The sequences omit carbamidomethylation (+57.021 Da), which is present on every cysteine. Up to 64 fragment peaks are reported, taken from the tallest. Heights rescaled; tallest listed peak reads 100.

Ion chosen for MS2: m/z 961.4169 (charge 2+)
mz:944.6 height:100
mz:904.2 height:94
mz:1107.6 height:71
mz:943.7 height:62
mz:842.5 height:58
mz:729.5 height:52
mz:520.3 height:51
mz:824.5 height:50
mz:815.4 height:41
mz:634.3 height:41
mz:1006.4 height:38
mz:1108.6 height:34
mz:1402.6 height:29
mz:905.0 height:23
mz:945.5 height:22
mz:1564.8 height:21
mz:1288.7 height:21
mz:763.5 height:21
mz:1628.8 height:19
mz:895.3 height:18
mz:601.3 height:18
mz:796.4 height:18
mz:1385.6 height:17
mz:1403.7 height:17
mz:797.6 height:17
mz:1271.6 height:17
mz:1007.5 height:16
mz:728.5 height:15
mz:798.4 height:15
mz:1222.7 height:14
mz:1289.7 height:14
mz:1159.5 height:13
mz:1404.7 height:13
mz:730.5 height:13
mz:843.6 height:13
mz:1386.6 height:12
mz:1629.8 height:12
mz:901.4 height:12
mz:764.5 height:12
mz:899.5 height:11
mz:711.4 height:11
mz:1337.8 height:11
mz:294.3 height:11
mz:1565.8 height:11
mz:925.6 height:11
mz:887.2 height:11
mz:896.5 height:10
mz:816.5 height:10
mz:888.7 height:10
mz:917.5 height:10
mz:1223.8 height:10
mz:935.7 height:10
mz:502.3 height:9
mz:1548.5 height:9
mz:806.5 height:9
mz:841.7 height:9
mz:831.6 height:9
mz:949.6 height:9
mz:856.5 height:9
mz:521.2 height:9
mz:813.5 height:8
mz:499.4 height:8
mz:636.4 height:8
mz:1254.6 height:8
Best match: DKNGGNNDTGWENPEFK 99%
Modified residues: none
Formula: C81H116N24O31
Calculated monoisotopic mass: 1920.8238 Da
Matched intensity: 51%
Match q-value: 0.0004
Source protein: Oligopeptide-binding protein OppA (oppA, P24141)
Observed mass: 1920.819 Da
Order not fixed by the main ion series: K2-N3, G4-N7, P14-E15, F16-K17
Peak labels:
mz:944.6 height:100 id:n/a
mz:904.2 height:94 id:y(16)(2+)
mz:1107.6 height:71 id:y(9)
mz:943.7 height:62 id:n/a
mz:842.5 height:58 id:n/a
mz:729.5 height:52 id:n/a
mz:520.3 height:51 id:y(4)
mz:824.5 height:50 id:n/a
mz:815.4 height:41 id:b(8)
mz:634.3 height:41 id:y(5)
mz:1006.4 height:38 id:y(8)
mz:1108.6 height:34 id:y(9) M+1
mz:1402.6 height:29 id:b(13)
mz:905.0 height:23 id:n/a
mz:945.5 height:22 id:n/a
mz:1564.8 height:21 id:y(14)
mz:1288.7 height:21 id:b(12)
mz:763.5 height:21 id:y(6)
mz:1628.8 height:19 id:b(15)
mz:895.3 height:18 id:n/a
mz:601.3 height:18 id:n/a
mz:796.4 height:18 id:n/a
mz:1385.6 height:17 id:b(13)-NH3
mz:1403.7 height:17 id:b(13) M+1
mz:797.6 height:17 id:n/a
mz:1271.6 height:17 id:b(12)-NH3
mz:1007.5 height:16 id:y(8) M+1
mz:728.5 height:15 id:n/a
mz:798.4 height:15 id:n/a
mz:1222.7 height:14 id:y(10)
mz:1289.7 height:14 id:b(12) M+1
mz:1159.5 height:13 id:b(11)
mz:1404.7 height:13 id:n/a
mz:730.5 height:13 id:n/a
mz:843.6 height:13 id:n/a
mz:1386.6 height:12 id:b(13)-NH3 M+1
mz:1629.8 height:12 id:b(15) M+1
mz:901.4 height:12 id:n/a
mz:764.5 height:12 id:y(6) M+1
mz:899.5 height:11 id:b(9)-NH3
mz:711.4 height:11 id:n/a
mz:1337.8 height:11 id:n/a
mz:294.3 height:11 id:y(2)
mz:1565.8 height:11 id:y(14) M+1
mz:925.6 height:11 id:n/a
mz:887.2 height:11 id:n/a
mz:896.5 height:10 id:n/a
mz:816.5 height:10 id:b(8) M+1
mz:888.7 height:10 id:n/a
mz:917.5 height:10 id:n/a
mz:1223.8 height:10 id:y(10) M+1
mz:935.7 height:10 id:n/a
mz:502.3 height:9 id:y(4)-H2O
mz:1548.5 height:9 id:n/a
mz:806.5 height:9 id:n/a
mz:841.7 height:9 id:n/a
mz:831.6 height:9 id:n/a
mz:949.6 height:9 id:y(7)
mz:856.5 height:9 id:n/a
mz:521.2 height:9 id:y(4) M+1
mz:813.5 height:8 id:n/a
mz:499.4 height:8 id:n/a
mz:636.4 height:8 id:n/a
mz:1254.6 height:8 id:n/a

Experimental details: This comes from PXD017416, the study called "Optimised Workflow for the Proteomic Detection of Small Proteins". Sample from Bacillus subtilis subsp. subtilis str. 168. Experimental condition: strain: 168 trp+; material: cells (intracellular proteins); extract: Arg-C digest; method: LTQ Orbitrap Elite, CID. Fragmentation was done with CID. Fragment masses are of low resolution, good to about 0.5 m/z.